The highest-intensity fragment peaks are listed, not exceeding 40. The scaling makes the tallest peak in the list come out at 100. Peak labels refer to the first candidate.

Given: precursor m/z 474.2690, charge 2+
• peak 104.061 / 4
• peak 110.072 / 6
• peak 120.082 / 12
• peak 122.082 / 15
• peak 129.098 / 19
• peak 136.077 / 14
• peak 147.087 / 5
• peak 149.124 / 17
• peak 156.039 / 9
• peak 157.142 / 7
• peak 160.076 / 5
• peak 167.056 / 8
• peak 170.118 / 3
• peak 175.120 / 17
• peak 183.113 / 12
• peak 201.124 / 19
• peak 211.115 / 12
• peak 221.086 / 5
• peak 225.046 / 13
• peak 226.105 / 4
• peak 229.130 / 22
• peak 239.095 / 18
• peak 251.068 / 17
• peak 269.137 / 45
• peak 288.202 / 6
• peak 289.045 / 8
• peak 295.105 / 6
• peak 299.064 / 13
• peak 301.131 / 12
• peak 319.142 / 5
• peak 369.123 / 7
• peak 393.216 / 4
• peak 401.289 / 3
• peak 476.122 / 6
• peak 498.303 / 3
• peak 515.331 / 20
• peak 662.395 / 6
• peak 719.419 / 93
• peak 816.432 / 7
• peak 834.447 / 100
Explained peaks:
m/z 120.082: imm F
m/z 175.120: y1
m/z 201.124: a2
m/z 288.202: y2
m/z 319.142: GFN internal
m/z 401.289: y3
m/z 498.303: y4-NH3
m/z 515.331: y4
m/z 662.395: y5
m/z 719.419: y6
m/z 816.432: y7-H2O
m/z 834.447: y7
ID: IDGFNLLR
Posterior probability: 0.99
Other candidates: none
Modified residues: none
Cleavages seen: 7 of 7
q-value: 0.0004
Source protein: KOW domain-containing protein (GSPATT00023145001, A0E3V5)
Position in protein: 271-278
Residues whose order the peaks leave open: none

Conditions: Species of origin: Paramecium tetraurelia. Anti-FLAG M2 agarose immunoprecipitation from whole-cell lysates, glycine or 3xFLAG peptide elution; TCEP reduction, MMTS blocking, trypsin digestion; nanoACQUITY RP-18 nano-LC, 160 min ACN gradient, Q Exactive data-dependent MS/MS. Sample conditions: material: whole-cell extract; time: beginning of sexual cycle (meiosis); medium: WGP medium, then starved; extract: anti-FLAG immunoprecipitate. Protease used: trypsin. Spectra from Q Exactive.